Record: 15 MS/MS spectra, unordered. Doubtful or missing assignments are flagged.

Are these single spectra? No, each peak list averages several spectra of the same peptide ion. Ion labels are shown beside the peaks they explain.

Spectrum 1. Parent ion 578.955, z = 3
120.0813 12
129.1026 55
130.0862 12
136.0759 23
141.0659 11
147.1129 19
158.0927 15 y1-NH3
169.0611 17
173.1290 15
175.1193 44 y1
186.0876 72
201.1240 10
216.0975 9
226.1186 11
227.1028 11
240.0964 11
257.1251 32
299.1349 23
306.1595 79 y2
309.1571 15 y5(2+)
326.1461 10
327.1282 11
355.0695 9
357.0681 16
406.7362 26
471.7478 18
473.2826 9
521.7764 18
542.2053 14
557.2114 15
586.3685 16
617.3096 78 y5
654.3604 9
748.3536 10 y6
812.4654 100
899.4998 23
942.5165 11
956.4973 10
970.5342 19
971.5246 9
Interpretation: KGTLDKETNMPVDMR (good, 90%)
PTMs: none | Molecular formula: C71H123N21O25S2 | Matched intensity: 26% | Stretches of unproven order: K1-N9, P11-D13

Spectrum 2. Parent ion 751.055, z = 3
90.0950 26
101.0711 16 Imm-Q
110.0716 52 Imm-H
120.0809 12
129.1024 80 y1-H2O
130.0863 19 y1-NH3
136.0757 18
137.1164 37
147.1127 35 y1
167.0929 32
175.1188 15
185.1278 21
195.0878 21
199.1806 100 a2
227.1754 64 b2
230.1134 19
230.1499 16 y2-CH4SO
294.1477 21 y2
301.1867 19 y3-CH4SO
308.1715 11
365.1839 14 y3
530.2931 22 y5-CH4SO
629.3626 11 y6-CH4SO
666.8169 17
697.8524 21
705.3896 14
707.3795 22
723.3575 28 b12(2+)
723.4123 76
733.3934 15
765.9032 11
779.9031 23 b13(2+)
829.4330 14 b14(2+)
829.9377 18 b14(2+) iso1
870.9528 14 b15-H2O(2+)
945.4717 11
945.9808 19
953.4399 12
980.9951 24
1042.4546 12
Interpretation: LLASEKDRHEHELVTQAM(ox)K (good, 90%)
PTMs: oxidation on M18 | Molecular formula: C95H159N29O32S | Matched intensity: 55% | Protein match: Isochorismate synthase EntC (entC, P0AEJ2) | Protein positions: 232-250 | Organism: Escherichia coli | Stretches of unproven order: A3-E12, T15-Q16

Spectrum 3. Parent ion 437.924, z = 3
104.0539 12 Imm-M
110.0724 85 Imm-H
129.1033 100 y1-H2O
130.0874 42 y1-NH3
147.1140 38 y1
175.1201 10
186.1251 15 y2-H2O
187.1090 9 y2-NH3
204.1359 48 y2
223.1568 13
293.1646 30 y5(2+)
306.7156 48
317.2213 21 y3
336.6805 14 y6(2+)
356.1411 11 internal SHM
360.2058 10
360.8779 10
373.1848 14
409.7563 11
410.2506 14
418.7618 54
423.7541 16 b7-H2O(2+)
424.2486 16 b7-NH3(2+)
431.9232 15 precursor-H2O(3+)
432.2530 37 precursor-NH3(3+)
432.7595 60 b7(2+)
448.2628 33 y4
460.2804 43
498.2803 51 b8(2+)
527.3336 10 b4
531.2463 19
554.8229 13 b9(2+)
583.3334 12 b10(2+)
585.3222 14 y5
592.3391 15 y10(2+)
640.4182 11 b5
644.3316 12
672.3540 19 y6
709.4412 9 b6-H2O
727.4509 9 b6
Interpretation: KRELLSHMIGK (firm, 99%)
PTMs: none | Molecular formula: C57H102N18O15S | Matched intensity: 75% | Protein match: ATP-dependent RNA helicase RhlE (rhlE, P25888) | Protein positions: 232-242 | Organism: Escherichia coli | Stretches of unproven order: R2-L4

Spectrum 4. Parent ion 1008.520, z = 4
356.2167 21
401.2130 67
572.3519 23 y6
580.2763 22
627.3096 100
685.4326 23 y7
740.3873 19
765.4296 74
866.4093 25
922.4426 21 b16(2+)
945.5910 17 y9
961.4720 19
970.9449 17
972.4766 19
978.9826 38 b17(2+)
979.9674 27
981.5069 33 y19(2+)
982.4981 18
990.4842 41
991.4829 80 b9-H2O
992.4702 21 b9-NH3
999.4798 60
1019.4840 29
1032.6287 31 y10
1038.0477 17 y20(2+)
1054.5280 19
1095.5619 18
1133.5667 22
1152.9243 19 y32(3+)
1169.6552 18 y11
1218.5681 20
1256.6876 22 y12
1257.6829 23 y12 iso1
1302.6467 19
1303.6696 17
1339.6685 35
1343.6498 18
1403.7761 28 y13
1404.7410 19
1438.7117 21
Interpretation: LAFENPLSHHFAHNDLLLAEDATAFSHSFLLGGAVLR (good, 90%)
PTMs: none | Molecular formula: C185H276N50O52 | Matched intensity: 35% | Protein match: Iron-sulfur cluster assembly protein SufD (sufD, P77689) | Protein positions: 218-254 | Organism: Escherichia coli | Stretches of unproven order: L1-N5, P6-L16, A19-A24, F29-L30, G32-R37

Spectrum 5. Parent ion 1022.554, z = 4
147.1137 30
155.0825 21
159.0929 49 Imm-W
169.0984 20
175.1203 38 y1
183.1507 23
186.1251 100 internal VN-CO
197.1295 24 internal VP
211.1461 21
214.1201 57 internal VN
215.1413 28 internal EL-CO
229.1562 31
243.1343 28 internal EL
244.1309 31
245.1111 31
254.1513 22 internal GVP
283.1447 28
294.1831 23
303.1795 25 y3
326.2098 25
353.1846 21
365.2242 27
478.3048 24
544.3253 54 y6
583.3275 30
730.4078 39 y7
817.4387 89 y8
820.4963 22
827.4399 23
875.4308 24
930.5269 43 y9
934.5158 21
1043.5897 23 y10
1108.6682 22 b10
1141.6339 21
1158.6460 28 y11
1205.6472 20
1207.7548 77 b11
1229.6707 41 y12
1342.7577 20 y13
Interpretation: KLLLQVNELGVPTATEFLDMVTGQFIADLISWGAIGAR (good, 90%)
PTMs: none | Molecular formula: C187H300N46O54S | Matched intensity: 61% | Protein match: Phospho-2-dehydro-3-deoxyheptonate aldolase, Trp-sensitive (aroH, P00887) | Protein positions: 127-164 | Organism: Escherichia coli | Stretches of unproven order: K1-G10, P12-F25, G33-I35, G36-A37

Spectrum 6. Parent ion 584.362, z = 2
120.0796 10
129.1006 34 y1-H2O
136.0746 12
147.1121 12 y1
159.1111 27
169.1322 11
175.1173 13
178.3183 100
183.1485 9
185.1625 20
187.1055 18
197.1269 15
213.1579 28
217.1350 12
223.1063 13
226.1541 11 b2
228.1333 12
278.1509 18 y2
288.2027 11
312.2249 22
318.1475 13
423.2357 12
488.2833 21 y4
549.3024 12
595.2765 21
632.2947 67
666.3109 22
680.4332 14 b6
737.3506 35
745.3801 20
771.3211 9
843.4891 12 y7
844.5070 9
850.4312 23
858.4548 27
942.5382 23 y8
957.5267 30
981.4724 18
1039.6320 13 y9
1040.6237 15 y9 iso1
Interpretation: KPVLLEPIMK (firm, 99%)
PTMs: none | Molecular formula: C55H98N12O13S | Matched intensity: 21% | Protein match: Elongation factor G (fusA, P0A6M8) | Protein positions: 609-618 | Organism: Escherichia coli | Stretches of unproven order: L4-E6, P7-I8

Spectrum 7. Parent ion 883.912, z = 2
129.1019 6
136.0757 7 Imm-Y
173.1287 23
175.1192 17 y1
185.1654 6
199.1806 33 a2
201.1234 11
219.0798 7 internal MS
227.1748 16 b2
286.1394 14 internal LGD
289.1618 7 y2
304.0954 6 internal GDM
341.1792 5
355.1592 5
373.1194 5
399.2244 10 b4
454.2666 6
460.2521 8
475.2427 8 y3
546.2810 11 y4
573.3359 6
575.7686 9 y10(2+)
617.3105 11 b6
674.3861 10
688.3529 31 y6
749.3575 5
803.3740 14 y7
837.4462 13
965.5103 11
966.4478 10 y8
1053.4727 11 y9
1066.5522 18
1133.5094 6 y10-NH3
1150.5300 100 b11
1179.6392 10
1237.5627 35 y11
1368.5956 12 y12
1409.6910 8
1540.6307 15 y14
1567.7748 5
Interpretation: LLGDMSPSYDAAAWNR (firm, 99%)
PTMs: none | Molecular formula: C77H115N21O25S | Matched intensity: 71% | Protein match: Bacteriophage adsorption protein A (nfrA, P31600) | Protein positions: 470-485 | Organism: Escherichia coli | Stretches of unproven order: G3-D4

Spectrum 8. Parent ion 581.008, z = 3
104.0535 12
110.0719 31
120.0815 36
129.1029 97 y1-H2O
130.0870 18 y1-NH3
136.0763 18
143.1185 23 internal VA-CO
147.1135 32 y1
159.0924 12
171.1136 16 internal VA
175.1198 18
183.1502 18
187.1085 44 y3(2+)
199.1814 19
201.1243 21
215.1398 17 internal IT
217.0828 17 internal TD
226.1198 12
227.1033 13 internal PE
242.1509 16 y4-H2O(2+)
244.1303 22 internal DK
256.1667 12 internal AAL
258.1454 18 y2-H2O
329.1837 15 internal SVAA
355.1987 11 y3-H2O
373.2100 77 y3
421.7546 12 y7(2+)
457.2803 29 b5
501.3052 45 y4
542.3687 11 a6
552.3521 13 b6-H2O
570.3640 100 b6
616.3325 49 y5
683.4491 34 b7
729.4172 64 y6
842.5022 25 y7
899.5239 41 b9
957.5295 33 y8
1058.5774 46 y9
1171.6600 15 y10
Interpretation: KSVAALITDIIDKPEK (firm, 99%)
PTMs: none | Molecular formula: C78H137N19O25 | Matched intensity: 83% | Stretches of unproven order: K1-A5, P14-E15

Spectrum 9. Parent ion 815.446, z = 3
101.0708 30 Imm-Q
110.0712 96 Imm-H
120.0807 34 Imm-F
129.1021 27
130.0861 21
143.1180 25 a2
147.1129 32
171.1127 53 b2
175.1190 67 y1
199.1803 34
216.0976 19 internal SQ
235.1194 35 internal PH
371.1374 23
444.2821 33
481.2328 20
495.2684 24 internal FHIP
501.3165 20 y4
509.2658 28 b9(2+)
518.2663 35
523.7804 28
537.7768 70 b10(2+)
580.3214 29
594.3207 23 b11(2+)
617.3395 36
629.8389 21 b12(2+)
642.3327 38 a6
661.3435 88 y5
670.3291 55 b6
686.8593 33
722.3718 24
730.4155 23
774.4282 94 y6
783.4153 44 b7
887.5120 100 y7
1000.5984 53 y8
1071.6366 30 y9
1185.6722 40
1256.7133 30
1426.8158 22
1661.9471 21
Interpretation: LGSQFHIPHGLAN(deam)ALLIC(cam)NVIR (firm, 99%)
PTMs: deamidation on N13 and carbamidomethylation on C18 | Molecular formula: C110H178N32O29S | Matched intensity: 67% | Protein match: Bifunctional aldehyde-alcohol dehydrogenase AdhE (adhE, P0A9Q7) | Protein positions: 729-750 | Organism: Escherichia coli | Stretches of unproven order: L1-G2, S3-H6, P8-H9, N19-I21

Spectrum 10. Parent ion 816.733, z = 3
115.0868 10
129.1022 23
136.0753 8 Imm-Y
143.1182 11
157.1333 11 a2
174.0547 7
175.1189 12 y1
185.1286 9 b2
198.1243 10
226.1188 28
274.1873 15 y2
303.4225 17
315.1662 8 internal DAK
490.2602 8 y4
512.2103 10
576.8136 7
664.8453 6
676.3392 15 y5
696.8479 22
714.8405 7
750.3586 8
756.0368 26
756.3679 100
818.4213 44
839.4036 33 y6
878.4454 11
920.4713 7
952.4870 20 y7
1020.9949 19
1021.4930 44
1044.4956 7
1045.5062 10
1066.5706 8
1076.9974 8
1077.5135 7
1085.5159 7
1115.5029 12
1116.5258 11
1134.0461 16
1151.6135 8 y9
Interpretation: LAPQGN(deam)DWLN(deam)ADAKIYWSEVR (good, 90%)
PTMs: deamidation on N6 and deamidation on N10 | Molecular formula: C111H162N28O35 | Matched intensity: 23% | Stretches of unproven order: L1-A2, P3-D12, A13-K14, S18-E19

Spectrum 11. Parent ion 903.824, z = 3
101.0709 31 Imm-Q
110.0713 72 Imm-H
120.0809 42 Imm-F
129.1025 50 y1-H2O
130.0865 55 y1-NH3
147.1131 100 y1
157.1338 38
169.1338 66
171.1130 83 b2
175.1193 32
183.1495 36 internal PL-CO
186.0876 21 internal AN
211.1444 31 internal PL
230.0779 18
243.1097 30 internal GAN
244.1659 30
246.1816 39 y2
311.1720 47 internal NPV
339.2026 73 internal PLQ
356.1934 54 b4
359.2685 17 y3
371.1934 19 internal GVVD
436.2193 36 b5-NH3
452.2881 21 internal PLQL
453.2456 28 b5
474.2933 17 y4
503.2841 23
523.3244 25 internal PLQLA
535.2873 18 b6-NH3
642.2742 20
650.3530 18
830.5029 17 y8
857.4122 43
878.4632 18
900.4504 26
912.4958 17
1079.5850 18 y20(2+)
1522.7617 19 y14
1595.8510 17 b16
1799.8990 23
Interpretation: LGANPVPLQLAIGAEEHFTGVVDLVK + a sodium ion in place of a proton (+21.982 Da) (site open) (good, 90%)
Protein match: Elongation factor G (fusA, P0A6M8) | Protein positions: 162-187 | Organism: Escherichia coli

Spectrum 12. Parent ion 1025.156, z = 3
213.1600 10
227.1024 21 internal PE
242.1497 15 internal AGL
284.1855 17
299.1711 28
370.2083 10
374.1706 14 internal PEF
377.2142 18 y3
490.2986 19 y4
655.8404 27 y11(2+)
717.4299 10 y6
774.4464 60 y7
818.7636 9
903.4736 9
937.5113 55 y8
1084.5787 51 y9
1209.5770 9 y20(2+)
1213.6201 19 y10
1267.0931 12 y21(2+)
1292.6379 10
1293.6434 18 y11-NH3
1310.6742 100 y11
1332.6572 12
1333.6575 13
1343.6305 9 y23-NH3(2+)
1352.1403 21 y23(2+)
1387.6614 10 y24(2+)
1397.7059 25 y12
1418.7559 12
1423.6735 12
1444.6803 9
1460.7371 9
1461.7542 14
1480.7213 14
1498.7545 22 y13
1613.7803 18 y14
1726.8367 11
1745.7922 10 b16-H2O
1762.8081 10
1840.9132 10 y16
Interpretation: LAN(deam)AGLDYYNHNLDTSPEFYGNIITTR (good, 90%); else LANAGLDYYN(deam)HNLDTSPEFYGNIITTR (speculative, 5%)
These differ only in where the modification sits.
PTMs: deamidation on N3 | Molecular formula: C137H201N35O46 | Matched intensity: 73% | Protein match: Biotin synthase (bioB, P12996) | Protein positions: 142-168 | Organism: Escherichia coli | Stretches of unproven order: L1-N3, G5-L6, Y8-H11, N12-L13, N22-I23, T25-R27

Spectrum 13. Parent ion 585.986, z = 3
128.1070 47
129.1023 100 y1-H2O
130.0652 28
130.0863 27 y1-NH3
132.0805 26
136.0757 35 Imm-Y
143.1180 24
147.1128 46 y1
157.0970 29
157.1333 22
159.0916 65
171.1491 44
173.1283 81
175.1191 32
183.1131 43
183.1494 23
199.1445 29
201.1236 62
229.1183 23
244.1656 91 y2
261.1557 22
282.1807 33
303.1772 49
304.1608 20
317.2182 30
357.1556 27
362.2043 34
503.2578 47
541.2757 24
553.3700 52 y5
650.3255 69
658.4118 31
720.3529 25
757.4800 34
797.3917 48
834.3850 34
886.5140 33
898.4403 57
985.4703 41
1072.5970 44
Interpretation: KHYQDEFAAIPLVPK (tentative, 60%); else anything else (tentative, 40%)

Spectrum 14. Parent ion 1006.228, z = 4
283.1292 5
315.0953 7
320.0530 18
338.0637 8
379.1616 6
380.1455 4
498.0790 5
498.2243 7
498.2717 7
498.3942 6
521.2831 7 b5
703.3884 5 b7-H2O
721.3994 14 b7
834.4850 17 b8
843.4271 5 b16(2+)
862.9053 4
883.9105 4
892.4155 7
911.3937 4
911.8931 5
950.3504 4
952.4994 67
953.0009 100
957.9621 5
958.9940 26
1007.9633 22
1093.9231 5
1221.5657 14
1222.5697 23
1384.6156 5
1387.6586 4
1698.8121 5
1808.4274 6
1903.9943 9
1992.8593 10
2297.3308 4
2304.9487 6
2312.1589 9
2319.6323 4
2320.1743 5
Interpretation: LGHNVTVISESGINTYAQVRELS(ph)HFANGFLIGS(ph)ALM(ox) (speculative, 15%); else LGHNVTVISES(ph)GINTYAQVRELSHFANGFLIGS(ph)ALM(ox) (speculative, 10%); else LGHNVTVIS(ph)ESGINTYAQVRELSHFANGFLIGS(ph)ALM(ox) (speculative, 5%); else LGHNVTVISES(ph)GINT(ph)YAQVRELSHFANGFLIGSALM(ox) (speculative, 5%); else anything else (fair, 65%)
These differ only in where the modification sits.

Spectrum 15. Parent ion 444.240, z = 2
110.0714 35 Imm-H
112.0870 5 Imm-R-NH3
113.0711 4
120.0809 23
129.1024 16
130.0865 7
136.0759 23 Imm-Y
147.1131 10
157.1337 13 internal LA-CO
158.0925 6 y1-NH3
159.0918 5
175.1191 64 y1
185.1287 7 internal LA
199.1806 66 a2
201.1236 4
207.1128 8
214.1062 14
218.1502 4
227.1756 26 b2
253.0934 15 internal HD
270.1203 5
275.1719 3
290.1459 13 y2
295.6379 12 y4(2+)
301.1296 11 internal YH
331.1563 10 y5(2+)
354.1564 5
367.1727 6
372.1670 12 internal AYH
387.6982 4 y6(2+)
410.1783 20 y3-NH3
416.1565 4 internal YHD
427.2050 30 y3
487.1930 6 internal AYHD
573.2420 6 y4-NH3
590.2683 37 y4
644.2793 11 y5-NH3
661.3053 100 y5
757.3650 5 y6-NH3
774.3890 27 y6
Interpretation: LLAYHDR (firm, 99%)
PTMs: none | Molecular formula: C40H62N12O11 | Matched intensity: 84% | Protein match: Phosphoribosylformylglycinamidine synthase (purL, P15254) | Protein positions: 879-885 | Organism: Escherichia coli | Stretches of unproven order: none

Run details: Material from Escherichia coli was analysed. Fragmentation by HCD.